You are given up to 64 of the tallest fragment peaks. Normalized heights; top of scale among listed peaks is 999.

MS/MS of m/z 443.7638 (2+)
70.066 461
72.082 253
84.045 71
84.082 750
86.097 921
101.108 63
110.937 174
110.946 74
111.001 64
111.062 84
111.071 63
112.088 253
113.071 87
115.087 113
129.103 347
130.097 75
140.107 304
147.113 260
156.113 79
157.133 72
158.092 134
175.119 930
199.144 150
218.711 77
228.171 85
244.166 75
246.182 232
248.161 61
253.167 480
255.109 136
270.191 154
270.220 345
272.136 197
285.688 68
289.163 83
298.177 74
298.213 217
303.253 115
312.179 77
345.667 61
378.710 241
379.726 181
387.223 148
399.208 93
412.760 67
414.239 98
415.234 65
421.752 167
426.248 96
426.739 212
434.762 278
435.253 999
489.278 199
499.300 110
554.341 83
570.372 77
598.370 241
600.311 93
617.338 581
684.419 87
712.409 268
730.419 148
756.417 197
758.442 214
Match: IRQTVNR
How sure: very strong
Elemental formula: C36H67N15O11 | Theoretical neutral mass: 885.5144 Da | Cleavages seen: 6 of 6 | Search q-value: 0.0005 | Order not shown by the fragments: none
Ion assignments: 72.082 -> V immonium, 84.045 -> Q-NH3 immonium, 86.097 -> L/I immonium, 112.088 -> R-NH3 immonium, 158.092 -> y1-NH3, 175.119 -> y1, 253.167 -> b2-NH3, 270.191 -> b2, 272.136 -> y2-NH3, 289.163 -> y2, 378.710 -> y6-NH3++, 387.223 -> y6++, 434.762 -> precursor-H2O++, 435.253 -> precursor-NH3++, 489.278 -> y4, 499.300 -> b4, 570.372 -> a5, 598.370 -> b5, 600.311 -> y5-NH3, 617.338 -> y5, 684.419 -> a6, 712.409 -> b6, 756.417 -> y6-NH3

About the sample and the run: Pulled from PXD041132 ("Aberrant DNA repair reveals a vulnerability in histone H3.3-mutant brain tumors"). This one is from Homo sapiens. Conditions of this sample: strain: U2OS; material: cells (histone gel bands from total extract). The enzyme used for digestion was trypsin. The instrument was Q Exactive HF, and the fragmentation method was HCD.